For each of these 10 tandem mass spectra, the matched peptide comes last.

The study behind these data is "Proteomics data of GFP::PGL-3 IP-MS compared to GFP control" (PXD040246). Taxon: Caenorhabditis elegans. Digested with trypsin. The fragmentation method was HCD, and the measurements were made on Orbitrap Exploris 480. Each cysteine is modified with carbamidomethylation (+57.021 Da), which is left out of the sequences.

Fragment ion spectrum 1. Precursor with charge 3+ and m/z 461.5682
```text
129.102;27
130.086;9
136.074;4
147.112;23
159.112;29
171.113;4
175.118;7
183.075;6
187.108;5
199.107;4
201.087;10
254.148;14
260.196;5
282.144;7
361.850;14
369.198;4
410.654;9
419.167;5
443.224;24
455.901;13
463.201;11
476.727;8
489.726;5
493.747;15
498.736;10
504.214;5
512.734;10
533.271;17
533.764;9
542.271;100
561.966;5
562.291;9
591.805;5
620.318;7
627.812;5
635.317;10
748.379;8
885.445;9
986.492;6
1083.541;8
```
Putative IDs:
1. (ac)-ASVPTHQSEKEK: 0.99
Modified residues: acetylation on the N-terminus
Formula: C58H95N17O22
Calculated mass: 1381.6838 Da
Protein's organism: Caenorhabditis elegans
Precursor neutral mass: 1381.683 Da
Interpreted peaks:
129.10,y1-H2O
130.09,y1-NH3
147.11,y1
159.11,internal SV-CO
171.11,internal PT-CO
183.08,b2-H2O
187.11,internal SV
199.11,internal PT
201.09,b2
282.14,b3-H2O
361.85,y9+++
443.22,y7++
455.90,parent-NH3+++
493.75,y8++
533.27,y9-H2O++
533.76,y9-NH3++
542.27,y9++
591.81,y10++
620.32,y5
635.32,b6
748.38,y6
885.45,y7
986.49,y8
1083.54,y9

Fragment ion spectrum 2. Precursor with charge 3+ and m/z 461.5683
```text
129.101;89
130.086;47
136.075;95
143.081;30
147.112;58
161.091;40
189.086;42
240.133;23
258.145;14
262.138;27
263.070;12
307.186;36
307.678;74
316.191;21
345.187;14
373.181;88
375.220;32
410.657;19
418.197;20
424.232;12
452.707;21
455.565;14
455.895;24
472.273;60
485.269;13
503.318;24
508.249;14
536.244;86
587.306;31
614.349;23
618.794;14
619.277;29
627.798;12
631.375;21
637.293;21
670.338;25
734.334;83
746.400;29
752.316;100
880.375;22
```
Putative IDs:
1. RSEYTDQKLDK: 0.99
Modified residues: none
Formula: C58H95N17O22
Calculated mass: 1381.6838 Da
Protein's organism: Caenorhabditis elegans
Precursor neutral mass: 1381.683 Da
Interpreted peaks:
129.10,y1-H2O
130.09,y1-NH3
136.08,Imm-Y
147.11,y1
262.14,y2
307.19,y5-H2O++
307.68,y5-NH3++
316.19,y5++
345.19,a3
373.18,b3
375.22,y3
424.23,y7++
455.57,parent-H2O+++
455.90,parent-NH3+++
485.27,internal DQKL
503.32,y4
508.25,a4
536.24,b4
614.35,y5-NH3
618.79,b10++
619.28,b5-H2O
631.38,y5
637.29,b5
746.40,y6
752.32,b6
880.38,b7

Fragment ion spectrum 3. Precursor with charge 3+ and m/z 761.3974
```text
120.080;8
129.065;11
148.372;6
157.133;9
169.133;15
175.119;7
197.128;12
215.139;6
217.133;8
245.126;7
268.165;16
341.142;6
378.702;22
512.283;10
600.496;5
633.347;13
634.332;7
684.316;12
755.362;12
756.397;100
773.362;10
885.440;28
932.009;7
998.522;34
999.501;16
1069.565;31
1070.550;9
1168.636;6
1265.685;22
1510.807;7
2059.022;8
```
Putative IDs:
1. GAETETLAPFPVAIEPNELQR: 0.90
Modified residues: none
Formula: C101H160N26O34
Calculated mass: 2281.1590 Da
Precursor neutral mass: 2281.170 Da
Interpreted peaks:
120.08,Imm-F
129.07,b2
169.13,internal PV-CO
175.12,y1
197.13,internal PV
215.14,internal TL
217.13,internal PF-CO
245.13,internal PF
268.17,internal PVA
341.14,b4-H2O
378.70,y6++
512.28,internal PFPVA
633.35,y11++
684.32,b7-H2O
755.36,b8-H2O
756.40,y6
773.36,b8
885.44,y7
998.52,y8
1069.57,y9
1168.64,y10
1265.69,y11

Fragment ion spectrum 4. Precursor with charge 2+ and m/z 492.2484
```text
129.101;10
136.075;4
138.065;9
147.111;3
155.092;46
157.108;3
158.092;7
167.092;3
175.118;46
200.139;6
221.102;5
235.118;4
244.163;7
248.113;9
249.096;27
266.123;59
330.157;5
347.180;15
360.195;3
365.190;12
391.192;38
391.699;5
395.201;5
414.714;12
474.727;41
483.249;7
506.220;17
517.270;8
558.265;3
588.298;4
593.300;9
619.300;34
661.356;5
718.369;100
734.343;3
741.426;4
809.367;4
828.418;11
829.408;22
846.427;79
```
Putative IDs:
1. HQVIDTDR: 0.99
Modified residues: none
Formula: C40H66N14O15
Calculated mass: 982.4832 Da
Protein's organism: Caenorhabditis elegans
Precursor neutral mass: 982.482 Da
Interpreted peaks:
157.11,y1-H2O
158.09,y1-NH3
175.12,y1
248.11,b2-H2O
249.10,b2-NH3
266.12,b2
347.18,b3-H2O
365.19,b3
391.19,y3
414.71,y7-H2O++
506.22,y4
593.30,b5
619.30,y5
718.37,y6
809.37,b7
828.42,y7-H2O
846.43,y7

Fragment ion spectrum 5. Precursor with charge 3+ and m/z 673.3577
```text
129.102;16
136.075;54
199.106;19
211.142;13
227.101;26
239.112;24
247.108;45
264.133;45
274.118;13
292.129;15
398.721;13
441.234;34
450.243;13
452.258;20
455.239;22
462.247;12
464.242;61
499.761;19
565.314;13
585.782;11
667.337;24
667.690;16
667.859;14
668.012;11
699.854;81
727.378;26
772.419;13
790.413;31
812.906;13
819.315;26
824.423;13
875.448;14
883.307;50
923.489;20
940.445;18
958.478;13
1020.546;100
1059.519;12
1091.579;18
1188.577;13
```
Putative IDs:
1. HTQVVPGAHAPGQITSYVR: 0.90
Modified residues: none
Formula: C89H140N28O26
Calculated mass: 2017.0494 Da
Protein's organism: Caenorhabditis elegans
Precursor neutral mass: 2017.051 Da
Interpreted peaks:
136.08,Imm-Y
239.11,b2
455.24,b9-H2O++
462.25,y8++
464.24,b9++
499.76,b10++
565.31,b5
667.69,parent-NH3+++
727.38,y14++
772.42,b8-H2O
790.41,b8
923.49,y8
1020.55,y9
1091.58,y10

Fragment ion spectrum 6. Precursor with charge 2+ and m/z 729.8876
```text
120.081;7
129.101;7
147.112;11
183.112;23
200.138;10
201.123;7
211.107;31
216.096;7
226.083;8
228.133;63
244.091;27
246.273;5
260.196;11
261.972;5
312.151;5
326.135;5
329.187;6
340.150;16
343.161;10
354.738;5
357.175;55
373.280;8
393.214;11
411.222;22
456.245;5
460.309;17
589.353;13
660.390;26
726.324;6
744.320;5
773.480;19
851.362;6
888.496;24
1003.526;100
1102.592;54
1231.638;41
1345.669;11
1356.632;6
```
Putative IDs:
1. LNEVDDLAESLIK: 0.99
Modified residues: none
Formula: C63H107N15O24
Calculated mass: 1457.7613 Da
Protein's organism: Caenorhabditis elegans
Precursor neutral mass: 1457.761 Da
Interpreted peaks:
129.10,y1-H2O
147.11,y1
183.11,internal SL-H2O
200.14,a2
201.12,internal SL
211.11,b2-NH3
216.10,internal NE-CO
226.08,internal NE-H2O
228.13,b2
244.09,internal NE
260.20,y2
340.15,b3-NH3
343.16,internal NEV
357.18,b3
373.28,y3
456.25,b4
460.31,y4
589.35,y5
660.39,y6
773.48,y7
888.50,y8
1003.53,y9
1102.59,y10
1231.64,y11
1345.67,y12

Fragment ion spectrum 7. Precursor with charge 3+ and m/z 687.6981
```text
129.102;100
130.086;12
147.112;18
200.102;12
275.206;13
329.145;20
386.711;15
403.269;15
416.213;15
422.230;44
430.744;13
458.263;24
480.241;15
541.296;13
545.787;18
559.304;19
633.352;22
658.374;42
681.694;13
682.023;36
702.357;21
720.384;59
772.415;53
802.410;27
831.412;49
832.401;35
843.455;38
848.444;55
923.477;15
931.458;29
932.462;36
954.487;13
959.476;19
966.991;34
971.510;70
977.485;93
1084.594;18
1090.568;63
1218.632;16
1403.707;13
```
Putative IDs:
1. KSEITVNAQLEQSTEQKK: 0.99
Modified residues: none
Formula: C86H149N25O33
Calculated mass: 2060.0750 Da
Protein's organism: Caenorhabditis elegans
Precursor neutral mass: 2060.072 Da
Interpreted peaks:
129.10,y1-H2O
130.09,y1-NH3
147.11,y1
200.10,internal AQ
275.21,y2
386.71,b7++
403.27,y3
416.21,y7-NH3++
422.23,b8++
458.26,b4
480.24,y8-H2O++
541.30,b5-H2O
545.79,y9++
559.30,b5
633.35,y5
658.37,b6
681.69,parent-H2O+++
682.02,parent-NH3+++
702.36,y12++
720.38,y6
772.42,b7
802.41,y14++
831.41,y7-NH3
843.46,b8
848.44,y7
923.48,y16++
954.49,b9-NH3
959.48,y8-H2O
966.99,y17++
971.51,b9
977.49,y8
1084.59,b10
1090.57,y9
1218.63,y10
1403.71,y12

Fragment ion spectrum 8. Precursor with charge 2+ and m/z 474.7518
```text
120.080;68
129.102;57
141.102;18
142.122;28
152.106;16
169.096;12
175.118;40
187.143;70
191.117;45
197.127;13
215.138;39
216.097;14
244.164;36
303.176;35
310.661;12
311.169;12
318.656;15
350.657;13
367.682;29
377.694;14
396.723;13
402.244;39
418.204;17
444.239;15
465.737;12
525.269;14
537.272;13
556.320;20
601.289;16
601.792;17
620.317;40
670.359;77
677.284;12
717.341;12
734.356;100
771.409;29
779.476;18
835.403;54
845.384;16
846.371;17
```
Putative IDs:
1. LTNM(ox)AVQR: 0.99
Modified residues: oxidation on M4
Formula: C38H69N13O13S
Calculated mass: 947.4859 Da
Protein's organism: Caenorhabditis elegans
Precursor neutral mass: 947.489 Da
Interpreted peaks:
175.12,y1
187.14,a2
197.13,b2-H2O
215.14,b2
216.10,internal TN
303.18,y2
310.66,y5++
311.17,b3-H2O
367.68,y6++
402.24,y3
418.20,y7++
465.74,parent-H2O++
556.32,y5-CH4SO
620.32,y5
670.36,y6-CH4SO
734.36,y6
771.41,y7-CH4SO
835.40,y7

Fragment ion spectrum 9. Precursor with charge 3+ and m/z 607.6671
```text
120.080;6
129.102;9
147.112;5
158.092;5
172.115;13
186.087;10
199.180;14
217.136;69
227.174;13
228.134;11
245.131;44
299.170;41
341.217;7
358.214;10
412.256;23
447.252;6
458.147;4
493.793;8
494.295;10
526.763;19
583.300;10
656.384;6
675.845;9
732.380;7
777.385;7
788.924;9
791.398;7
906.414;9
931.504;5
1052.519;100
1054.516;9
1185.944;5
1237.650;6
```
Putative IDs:
1. MLIINAIPYTKEDTAK: 0.90
Modified residues: none
Formula: C82H137N19O25S
Calculated mass: 1819.9754 Da
Protein's organism: Caenorhabditis elegans
Precursor neutral mass: 1819.979 Da
Interpreted peaks:
129.10,y1-H2O
147.11,y1
158.09,internal NA-CO
186.09,internal NA
199.18,internal LI-CO
217.14,a2
227.17,internal LI
228.13,internal IN
245.13,b2
299.17,internal INA
341.22,internal IIN
358.21,b3
412.26,internal IINA
526.76,y9++
583.30,y10++
656.38,b6
675.85,y12++
732.38,y13++
788.92,y14++
1052.52,y9

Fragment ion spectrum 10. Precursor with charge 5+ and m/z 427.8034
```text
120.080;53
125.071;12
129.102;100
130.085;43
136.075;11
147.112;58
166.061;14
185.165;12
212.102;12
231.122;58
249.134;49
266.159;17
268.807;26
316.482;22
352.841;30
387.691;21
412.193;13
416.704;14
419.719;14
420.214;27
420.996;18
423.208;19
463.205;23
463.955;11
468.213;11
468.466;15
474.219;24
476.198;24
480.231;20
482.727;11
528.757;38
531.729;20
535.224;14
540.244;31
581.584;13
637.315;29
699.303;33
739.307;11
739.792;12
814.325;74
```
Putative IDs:
1. KHPDRNTDDPNAHDEFVK: 0.99
Modified residues: none
Formula: C90H135N29O32
Calculated mass: 2133.9828 Da
Protein's organism: Caenorhabditis elegans
Precursor neutral mass: 2133.981 Da
Interpreted peaks:
120.08,Imm-F
125.07,b2-NH3++
129.10,y1-H2O
130.09,y1-NH3
147.11,y1
212.10,internal PN
249.13,b2-NH3
266.16,b2
352.84,y9+++
387.69,y6++
416.70,b7-NH3++
423.21,y7++
463.21,y12+++
474.22,b8-NH3++
480.23,y8++
482.73,b8++
528.76,y9++
531.73,b9-NH3++
535.22,internal PNAHD
540.24,b9++
581.58,b15+++
637.32,y5
699.30,internal PDRNTD